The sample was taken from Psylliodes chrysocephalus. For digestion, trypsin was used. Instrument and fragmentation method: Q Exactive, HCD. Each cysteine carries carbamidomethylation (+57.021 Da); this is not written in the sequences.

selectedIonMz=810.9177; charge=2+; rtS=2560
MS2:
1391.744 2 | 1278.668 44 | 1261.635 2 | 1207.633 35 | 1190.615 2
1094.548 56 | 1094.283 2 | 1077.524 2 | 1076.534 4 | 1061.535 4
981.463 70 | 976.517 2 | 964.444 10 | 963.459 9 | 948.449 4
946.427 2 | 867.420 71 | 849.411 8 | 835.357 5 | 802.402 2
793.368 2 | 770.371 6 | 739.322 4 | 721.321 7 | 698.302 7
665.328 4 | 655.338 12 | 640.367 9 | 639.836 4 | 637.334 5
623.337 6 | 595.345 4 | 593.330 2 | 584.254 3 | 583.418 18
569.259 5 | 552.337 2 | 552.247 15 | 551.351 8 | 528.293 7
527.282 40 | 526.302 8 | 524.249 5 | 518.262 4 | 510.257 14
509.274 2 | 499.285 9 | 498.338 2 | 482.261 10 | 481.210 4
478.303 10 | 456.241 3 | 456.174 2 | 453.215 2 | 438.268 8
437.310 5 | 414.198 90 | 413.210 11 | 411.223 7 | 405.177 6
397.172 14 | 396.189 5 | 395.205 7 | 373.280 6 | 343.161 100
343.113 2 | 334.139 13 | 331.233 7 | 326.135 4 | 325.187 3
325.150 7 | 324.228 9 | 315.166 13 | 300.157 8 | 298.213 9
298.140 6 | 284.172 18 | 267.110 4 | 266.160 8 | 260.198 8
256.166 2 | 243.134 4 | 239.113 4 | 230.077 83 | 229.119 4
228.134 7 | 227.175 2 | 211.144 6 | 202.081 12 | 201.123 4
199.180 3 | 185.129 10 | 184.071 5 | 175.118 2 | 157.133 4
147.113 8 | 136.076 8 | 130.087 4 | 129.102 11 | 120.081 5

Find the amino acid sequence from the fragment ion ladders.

Converting the precursor at m/z 810.9177 (2+) to neutral mass gives 1619.821 Da.

y-ion ladder, read starting at the C-terminus, from H2O plus a proton (19.018):
y1 147.113: +128.095 = K
y2 284.172: +137.059 = H
y3 413.210: +129.038 = E
y4 526.302: +113.092 = L/I
y5 655.338: +129.036 = E
y6 770.371: +115.033 = D
y7 867.420: +97.049 = P
y8 981.463: +114.043 = N
y9 1094.548: +113.085 = L/I
y10 1207.633: +113.085 = L/I
y11 1278.668: +71.035 = A
y12 1391.744: +113.076 = L/I
Spacing between the final y ion and MH+: 229.08 = a gap, perhaps D + N

In the b series, reading runs from the N-terminus and begins at a proton (1.007):
b2 230.077: +229.070 = a gap, perhaps D + N
b3 343.161: +113.084 = L/I
b4 414.198: +71.037 = A
b5 527.282: +113.084 = L/I
b6 640.367: +113.085 = L/I

These steps get as far as [gap 229.070]LALLNPDELEHK, leaving the gaps open. Any L could be I.

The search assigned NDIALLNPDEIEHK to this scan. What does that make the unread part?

ND accounts for the 229.070 gap (calc. 229.070).
Its calculated mass is 1619.816 Da, and the precursor gives 1619.821.

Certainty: very strong, 99%
Annotated peaks:
129.102 y1-H2O
130.087 y1-NH3
147.113 y1
157.133 internal IA-CO
185.129 internal IA
199.180 internal LL-CO
201.123 internal DI-CO
202.081 a2
227.175 internal LL
228.134 internal LN
229.119 internal DI
230.077 b2
239.113 internal EH-CO
243.134 internal EI
266.160 y2-H2O
267.110 internal EH
284.172 y2
298.213 internal IAL
300.157 internal DIA
315.166 a3
325.150 b3-H2O
325.187 internal LNP
326.135 b3-NH3
343.161 b3
395.205 y3-H2O
396.189 b4-H2O
397.172 b4-NH3
413.210 y3
414.198 b4
438.268 internal LLNP
456.174 internal NPDE
499.285 a5
509.274 b5-H2O
510.257 b5-NH3
526.302 y4
527.282 b5
584.254 internal PDEIE
623.337 b6-NH3
637.334 y5-H2O
639.836 y11²⁺
640.367 b6
655.338 y5
770.371 y6
802.402 prec-NH3²⁺
849.411 y7-H2O
867.420 y7
963.459 y8-H2O
964.444 y8-NH3
981.463 y8
1076.534 y9-H2O
1077.524 b10-H2O
1094.548 y9
1190.615 b11-H2O
1207.633 y10
1261.635 y11-NH3
1278.668 y11
1391.744 y12